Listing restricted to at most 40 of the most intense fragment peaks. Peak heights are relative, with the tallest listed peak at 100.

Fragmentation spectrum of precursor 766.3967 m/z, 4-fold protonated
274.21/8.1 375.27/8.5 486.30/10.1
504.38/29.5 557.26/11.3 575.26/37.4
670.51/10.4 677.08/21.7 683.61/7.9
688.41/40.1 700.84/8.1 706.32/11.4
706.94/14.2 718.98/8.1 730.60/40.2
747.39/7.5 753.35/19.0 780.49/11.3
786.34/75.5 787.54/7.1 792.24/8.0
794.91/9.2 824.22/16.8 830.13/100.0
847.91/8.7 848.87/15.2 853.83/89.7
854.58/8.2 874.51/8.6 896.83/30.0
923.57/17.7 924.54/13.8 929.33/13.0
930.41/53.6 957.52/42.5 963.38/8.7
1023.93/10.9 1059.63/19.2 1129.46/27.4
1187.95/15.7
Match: ATPVNLAHHAYWNLAGEGSGAASVLAETVR
Confidence in the match: 0.90
Modified residues: none
Formula: C135H208N40O42
Precursor mass error: +6.8 ppm
Explained intensity: 61%
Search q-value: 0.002
Measured neutral mass: 3061.558 Da
Order not shown by the fragments: A1-G20, S23-V24, V29-R30
Peak annotations:
274.21  y2
375.27  y3
486.30  y4-H2O
504.38  y4
557.26  y5-H2O
575.26  y5
688.41  y6
706.94  b21+++
730.60  b22+++
794.91  b14++ or y17++
830.13  b25+++ or b15++
853.83  b26+++
874.51  y8
896.83  b27+++
923.57  b17++ or b9-H2O
930.41  b28+++
1023.93  b20++
1059.63  b21++
1187.95  b24++

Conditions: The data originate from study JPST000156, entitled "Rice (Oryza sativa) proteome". Organism: Oryza sativa. Experimental condition: material: undifferentiated cultured cells; extract: tryptic digest; fraction: IEF fraction 4. Cleavage enzyme: trypsin. Spectra from LTQ Orbitrap. Fragment m/z values are accurate only to about 0.5.